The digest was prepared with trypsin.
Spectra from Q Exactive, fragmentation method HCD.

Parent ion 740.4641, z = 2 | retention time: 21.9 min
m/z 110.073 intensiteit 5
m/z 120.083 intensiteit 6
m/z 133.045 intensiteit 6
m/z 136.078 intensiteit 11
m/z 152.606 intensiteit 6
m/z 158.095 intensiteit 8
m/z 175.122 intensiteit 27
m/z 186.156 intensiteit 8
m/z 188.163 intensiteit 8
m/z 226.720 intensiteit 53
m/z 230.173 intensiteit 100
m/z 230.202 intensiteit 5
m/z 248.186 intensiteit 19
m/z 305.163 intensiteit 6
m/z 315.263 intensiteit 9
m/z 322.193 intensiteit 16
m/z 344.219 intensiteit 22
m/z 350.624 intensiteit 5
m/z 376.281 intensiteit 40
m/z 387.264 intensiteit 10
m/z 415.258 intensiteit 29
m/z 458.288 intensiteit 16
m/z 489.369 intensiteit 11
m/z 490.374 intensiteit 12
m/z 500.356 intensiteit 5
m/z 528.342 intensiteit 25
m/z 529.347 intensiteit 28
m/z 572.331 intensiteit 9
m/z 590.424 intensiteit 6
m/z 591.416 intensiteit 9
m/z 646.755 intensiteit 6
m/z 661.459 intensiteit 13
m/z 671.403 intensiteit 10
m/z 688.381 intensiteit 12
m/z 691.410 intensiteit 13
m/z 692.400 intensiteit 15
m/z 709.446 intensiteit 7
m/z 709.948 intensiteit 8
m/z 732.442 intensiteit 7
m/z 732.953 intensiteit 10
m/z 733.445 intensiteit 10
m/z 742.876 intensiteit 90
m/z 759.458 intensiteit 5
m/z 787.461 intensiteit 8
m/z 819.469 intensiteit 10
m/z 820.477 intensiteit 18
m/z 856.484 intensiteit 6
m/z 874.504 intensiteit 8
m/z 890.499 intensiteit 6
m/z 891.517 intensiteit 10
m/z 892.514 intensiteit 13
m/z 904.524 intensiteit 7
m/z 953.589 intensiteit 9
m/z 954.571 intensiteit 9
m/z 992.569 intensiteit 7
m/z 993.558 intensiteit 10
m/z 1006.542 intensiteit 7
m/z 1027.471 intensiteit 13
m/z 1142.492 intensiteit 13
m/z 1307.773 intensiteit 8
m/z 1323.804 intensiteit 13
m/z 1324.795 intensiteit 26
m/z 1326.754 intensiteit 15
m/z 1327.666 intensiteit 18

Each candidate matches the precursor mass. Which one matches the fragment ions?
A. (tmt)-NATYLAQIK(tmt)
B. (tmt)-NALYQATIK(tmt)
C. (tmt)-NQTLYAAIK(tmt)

It's B: (tmt)-NALYQATIK(tmt). The matched b and y ions number 4 for A, 10 for B and 3 for C.

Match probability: 0.99
Peaks accounted for:
m/z 376.281: y1 +K(tmt)
m/z 489.369: y2 +I
m/z 590.424: y3 +T
m/z 661.459: y4 +A
m/z 344.219: b1 +(tmt)-N
m/z 415.258: b2 +A
m/z 528.342: b3 +L
m/z 691.410: b4 +Y
m/z 819.469: b5 +Q
m/z 890.499: b6 +A
m/z 387.264: a2
m/z 500.356: a3
m/z 136.078: imm(Y)
m/z 230.173: whole tag